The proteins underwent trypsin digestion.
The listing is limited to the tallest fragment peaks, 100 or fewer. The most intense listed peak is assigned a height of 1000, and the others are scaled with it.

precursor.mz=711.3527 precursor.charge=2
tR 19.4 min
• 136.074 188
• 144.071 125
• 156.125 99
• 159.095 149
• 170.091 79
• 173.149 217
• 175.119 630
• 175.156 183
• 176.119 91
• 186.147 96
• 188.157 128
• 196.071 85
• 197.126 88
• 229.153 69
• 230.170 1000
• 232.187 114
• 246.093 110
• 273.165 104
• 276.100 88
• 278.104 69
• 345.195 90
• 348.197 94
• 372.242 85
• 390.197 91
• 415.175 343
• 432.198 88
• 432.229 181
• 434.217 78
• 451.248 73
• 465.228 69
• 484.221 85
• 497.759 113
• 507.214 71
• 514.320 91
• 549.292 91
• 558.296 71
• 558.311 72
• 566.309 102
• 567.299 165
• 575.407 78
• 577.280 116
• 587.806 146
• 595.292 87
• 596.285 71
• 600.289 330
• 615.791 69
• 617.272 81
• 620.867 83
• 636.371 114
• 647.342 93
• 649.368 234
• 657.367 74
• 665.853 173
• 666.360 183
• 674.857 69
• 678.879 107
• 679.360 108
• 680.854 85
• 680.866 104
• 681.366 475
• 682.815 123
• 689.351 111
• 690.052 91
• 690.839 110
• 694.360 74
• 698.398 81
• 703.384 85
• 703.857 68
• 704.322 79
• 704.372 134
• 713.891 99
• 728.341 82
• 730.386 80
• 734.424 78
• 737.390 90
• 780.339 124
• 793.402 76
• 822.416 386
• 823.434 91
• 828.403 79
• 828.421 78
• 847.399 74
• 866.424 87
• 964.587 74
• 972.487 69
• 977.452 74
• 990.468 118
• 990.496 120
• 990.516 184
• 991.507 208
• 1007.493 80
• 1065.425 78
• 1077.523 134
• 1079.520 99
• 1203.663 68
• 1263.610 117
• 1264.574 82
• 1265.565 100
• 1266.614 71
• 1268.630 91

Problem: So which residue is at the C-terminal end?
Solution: R (arginine).

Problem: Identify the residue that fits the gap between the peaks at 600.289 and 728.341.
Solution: Gap: 128.052 | Match: glutamine (Q) | Residue mass: 128.059

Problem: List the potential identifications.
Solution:
* [+229.1629]-DSYVQPAPC[+57.0215]R, probability 99%

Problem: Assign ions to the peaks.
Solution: intact tag (230.170) | y1 (175.119) | b5 (822.416) | y3-NH3 (415.175) | y5 (600.289) | imm Y (136.074) | b7 (990.516) | a4 (666.360) | b2 (432.229) | a3 (567.299) | y9 (1077.523) | y8 (990.496) | b3-H2O (577.280) | b1 (345.195) | y3 (432.198) | b3 (595.292) | y6 (728.341) | b4 (694.360) | b7-H2O (972.487)

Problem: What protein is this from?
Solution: Deoxycytidine kinase (HaLaN_30543, A0A6A0AGY0, Haematococcus lacustris), residues 191 to 200; it is shared, with other genes numbering 2.

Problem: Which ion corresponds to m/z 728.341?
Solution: At m/z 728.341 the ion is y6, which denotes the last 6 residues (QPAPCR), charge 1+.

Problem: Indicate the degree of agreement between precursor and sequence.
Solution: The computed m/z is 711.3559; the error is therefore -4.5 ppm.